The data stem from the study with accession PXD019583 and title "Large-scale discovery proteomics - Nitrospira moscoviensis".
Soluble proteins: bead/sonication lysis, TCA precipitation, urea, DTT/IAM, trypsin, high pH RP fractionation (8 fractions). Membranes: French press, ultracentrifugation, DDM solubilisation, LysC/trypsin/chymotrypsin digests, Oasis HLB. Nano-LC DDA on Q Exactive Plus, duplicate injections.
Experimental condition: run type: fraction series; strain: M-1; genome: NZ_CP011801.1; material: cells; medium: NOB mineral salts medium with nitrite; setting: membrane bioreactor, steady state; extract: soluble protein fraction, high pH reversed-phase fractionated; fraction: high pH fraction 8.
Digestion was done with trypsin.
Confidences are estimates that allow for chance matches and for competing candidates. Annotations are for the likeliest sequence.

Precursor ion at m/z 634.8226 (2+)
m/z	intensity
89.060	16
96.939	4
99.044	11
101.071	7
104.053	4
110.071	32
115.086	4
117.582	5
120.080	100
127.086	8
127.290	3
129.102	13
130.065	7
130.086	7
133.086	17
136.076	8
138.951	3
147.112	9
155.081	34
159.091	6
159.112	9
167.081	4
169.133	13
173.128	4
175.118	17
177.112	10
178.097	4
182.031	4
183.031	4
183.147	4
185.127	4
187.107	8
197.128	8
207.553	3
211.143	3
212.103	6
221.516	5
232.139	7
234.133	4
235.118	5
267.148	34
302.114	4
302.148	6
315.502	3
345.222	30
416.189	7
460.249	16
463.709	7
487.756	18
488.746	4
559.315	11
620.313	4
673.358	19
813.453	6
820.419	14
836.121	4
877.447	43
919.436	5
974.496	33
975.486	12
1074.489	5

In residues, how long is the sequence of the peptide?
11 residues in total.

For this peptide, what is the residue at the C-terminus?
R, that is, arginine.

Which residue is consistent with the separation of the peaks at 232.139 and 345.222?
Spacing 113.083 -> leucine or isoleucine (L/I), residue mass 113.084.

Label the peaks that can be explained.
- 175.118: y1 +R
- 232.139: y2 +G
- 345.222: y3 +L
- 460.249: y4 +D
- 559.315: y5 +V
- 673.358: y6 +N
- 820.419: y7 +F
- 877.447: y8 +G
- 974.496: y9 +P
- 487.756: y9++
- 267.148: a2
- 127.086: int PG-CO
- 155.081: int PG
- 302.148: int FPG
- 416.189: int PGFN
- 120.080: imm(F)

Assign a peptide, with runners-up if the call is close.
FFPGFNVDLGR
How sure: very strong

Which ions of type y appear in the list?
y1, y2, y3, y4, y5, y6, y7, y8 and y9.

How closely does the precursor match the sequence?
Theory gives m/z 634.8248; the error is then -3.4 ppm.

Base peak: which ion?
The ion imm(F) accounts for m/z 120.080: the immonium ion of phenylalanine.